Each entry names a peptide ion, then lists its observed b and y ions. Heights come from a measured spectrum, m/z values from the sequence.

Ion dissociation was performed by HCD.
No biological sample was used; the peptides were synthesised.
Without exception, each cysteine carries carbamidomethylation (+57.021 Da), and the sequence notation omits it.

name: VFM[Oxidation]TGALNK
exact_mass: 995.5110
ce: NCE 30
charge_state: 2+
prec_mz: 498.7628
MZ: [147.1128, 247.1441, 261.1557, 374.2398, 375.6944, 394.1795, 445.2769, 449.2286, 502.2984, 603.3461, 623.2858, 750.3815, 897.4499]
rel_int: [10, 38, 27, 13, 7, 9, 7, 36, 33, 89, 2, 100, 30]
label: ["y1", "b2", "y2", "y3", "y7 2+", "b3", "y4", "y8 2+", "y5", "y6", "b6", "y7", "y8"]

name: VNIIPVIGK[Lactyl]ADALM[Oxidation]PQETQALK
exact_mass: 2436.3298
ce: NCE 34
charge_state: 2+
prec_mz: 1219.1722
MZ: [147.1128, 214.1186, 327.2027, 331.2340, 560.3402, 636.4079, 689.3828, 914.4942, 1061.5295, 1245.6508, 1360.6777, 1431.7148, 1688.8524]
rel_int: [8, 100, 81, 5, 9, 4, 4, 34, 9, 5, 6, 5, 7]
label: ["y1", "b2", "b3", "y3", "y5", "b6", "y6", "y8", "y9", "y11", "y12", "y13", "y15"]

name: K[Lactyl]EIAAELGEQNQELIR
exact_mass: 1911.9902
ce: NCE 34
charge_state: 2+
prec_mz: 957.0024
MZ: [175.1190, 288.2030, 330.1660, 401.2871, 443.2500, 514.2871, 530.3297, 772.4312, 900.4897, 1029.5323, 1086.5538, 1199.6378, 1328.6804, 1399.7175, 1470.7546, 1583.8387]
rel_int: [77, 10, 99, 17, 53, 9, 9, 10, 16, 14, 100, 59, 48, 55, 61, 24]
label: ["y1", "y2", "b2", "y3", "b3", "b4", "y4", "y6", "y7", "y8", "y9", "y10", "y11", "y12", "y13", "y14"]

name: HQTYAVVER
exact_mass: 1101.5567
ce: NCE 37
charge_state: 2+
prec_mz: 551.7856
MZ: [175.1190, 266.1248, 304.1616, 367.1725, 403.2299, 502.2984, 530.2358, 573.3355, 601.2729, 700.3413, 736.3988, 837.4465, 965.5051]
rel_int: [67, 69, 8, 6, 17, 17, 1, 27, 5, 5, 36, 100, 64]
label: ["y1", "b2", "y2", "b3", "y3", "y4", "b4", "y5", "b5", "b6", "y6", "y7", "y8"]

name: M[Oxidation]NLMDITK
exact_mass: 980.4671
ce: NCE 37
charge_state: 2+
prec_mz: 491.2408
MZ: [147.1128, 248.1605, 262.0856, 361.2445, 375.1697, 476.2715, 607.3120, 720.3961, 834.4390]
rel_int: [56, 100, 22, 40, 17, 55, 23, 10, 4]
label: ["y1", "y2", "b2", "y3", "b3", "y4", "y5", "y6", "y7"]

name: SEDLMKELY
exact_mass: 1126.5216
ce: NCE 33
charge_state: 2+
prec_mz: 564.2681
MZ: [182.0812, 217.0819, 295.1652, 332.1089, 417.1891, 424.2078, 445.1929, 552.3028, 576.2334, 683.3433, 704.3284, 796.4274, 833.3710, 911.4543, 946.4550]
rel_int: [98, 98, 14, 100, 17, 3, 21, 40, 13, 36, 6, 12, 59, 32, 18]
label: ["y1", "b2", "y2", "b3", "b7 2+", "y3", "b4", "y4", "b5", "y5", "b6", "y6", "b7", "y7", "b8"]

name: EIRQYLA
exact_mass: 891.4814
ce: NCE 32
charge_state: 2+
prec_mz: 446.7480
MZ: [203.1390, 243.1339, 345.6821, 382.2267, 399.2350, 527.2936, 650.3621, 690.3569, 763.4461, 803.4410]
rel_int: [11, 3, 2, 2, 11, 50, 12, 100, 2, 12]
label: ["y2", "b2", "b5 2+", "y6 2+", "b3", "b4", "y5", "b5", "y6", "b6"]

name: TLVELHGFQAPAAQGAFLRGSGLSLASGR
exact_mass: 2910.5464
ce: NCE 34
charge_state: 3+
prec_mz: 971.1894
MZ: [175.1190, 215.1390, 232.1404, 314.2074, 443.2500, 760.4312, 908.4948, 1264.6685, 1335.7056]
rel_int: [100, 14, 7, 8, 6, 72, 17, 15, 6]
label: ["y1", "b2", "y2", "b3", "b4", "y8", "y19 2+", "b12", "b13"]

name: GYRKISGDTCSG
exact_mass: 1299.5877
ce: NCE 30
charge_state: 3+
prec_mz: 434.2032
MZ: [163.0713, 221.0921, 309.6897, 353.2057, 377.1932, 381.7165, 439.2299, 489.7538, 505.2881, 569.7691, 618.3722, 705.4042, 762.4257, 877.4526, 978.5003]
rel_int: [100, 5, 16, 5, 16, 15, 74, 68, 20, 23, 13, 8, 5, 21, 8]
label: ["y2", "b2", "b5 2+", "b6 2+", "b3", "b7 2+", "b8 2+", "b9 2+", "b4", "b10 2+", "b5", "b6", "b7", "b8", "b9"]

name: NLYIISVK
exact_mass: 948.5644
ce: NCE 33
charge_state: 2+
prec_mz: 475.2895
MZ: [147.1128, 228.1343, 246.1812, 333.2133, 361.7260, 391.1976, 446.2973, 504.2816, 559.3813, 722.4447, 835.5287]
rel_int: [35, 26, 21, 67, 2, 18, 61, 1, 60, 100, 6]
label: ["y1", "b2", "y2", "y3", "y6 2+", "b3", "y4", "b4", "y5", "y6", "y7"]

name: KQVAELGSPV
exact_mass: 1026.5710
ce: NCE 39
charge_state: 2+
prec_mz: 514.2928
MZ: [215.1390, 257.1608, 302.1711, 356.2292, 427.2664, 556.3090, 669.3930, 726.4145, 813.4465]
rel_int: [100, 2, 3, 3, 2, 5, 2, 2, 5]
label: ["y2", "b2", "y3", "b3", "b4", "b5", "b6", "b7", "b8"]

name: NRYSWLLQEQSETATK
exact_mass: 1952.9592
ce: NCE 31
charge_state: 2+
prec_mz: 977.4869
MZ: [147.1128, 248.1605, 319.1976, 420.2453, 521.2466, 549.2878, 636.3199, 707.3260, 820.4100, 893.4211, 933.4941, 1021.4796, 1061.5527, 1134.5637, 1190.5953, 1318.6538]
rel_int: [11, 89, 44, 67, 11, 22, 33, 44, 89, 44, 100, 33, 67, 33, 44, 33]
label: ["y1", "y2", "y3", "y4", "b4", "y5", "y6", "b5", "b6", "y8", "b7", "y9", "b8", "y10", "b9", "b10"]

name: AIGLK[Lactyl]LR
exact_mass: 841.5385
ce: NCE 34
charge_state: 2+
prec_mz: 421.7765
MZ: [175.1190, 185.1284, 242.1499, 288.2030, 488.3191, 601.4032, 658.4246, 771.5087]
rel_int: [12, 14, 4, 5, 13, 6, 100, 2]
label: ["y1", "b2", "b3", "y2", "y3", "y4", "y5", "y6"]

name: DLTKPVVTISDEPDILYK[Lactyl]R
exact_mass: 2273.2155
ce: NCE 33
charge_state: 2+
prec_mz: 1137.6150
MZ: [175.1190, 229.1183, 330.1660, 375.2350, 538.2984, 651.3824, 764.4665, 976.5462, 1105.5887, 1307.6478, 1420.7318, 1521.7795, 1620.8479, 1816.9691]
rel_int: [100, 55, 32, 41, 14, 11, 60, 56, 59, 58, 23, 47, 22, 60]
label: ["y1", "b2", "b3", "y2", "y3", "y4", "y5", "y7", "y8", "y10", "y11", "y12", "y13", "y15"]